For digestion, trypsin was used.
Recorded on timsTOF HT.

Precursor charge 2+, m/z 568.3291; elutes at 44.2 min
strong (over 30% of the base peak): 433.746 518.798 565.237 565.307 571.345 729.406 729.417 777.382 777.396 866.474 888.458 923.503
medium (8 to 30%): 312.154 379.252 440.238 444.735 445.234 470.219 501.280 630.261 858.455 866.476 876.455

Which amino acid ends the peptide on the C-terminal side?
Lysine [K].

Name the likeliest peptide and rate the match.
VLGHGTPDVLK 99%

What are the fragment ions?
571.345 is y(5); 729.417 is y(7); 866.474 is y(8); 433.746 is y(8)²⁺; 923.503 is y(9); 518.798 is y(10)²⁺; 565.307 is b(6); 777.396 is b(8); 876.455 is b(9); 858.455 is b(9)-H2O; 312.154 is int(PDV)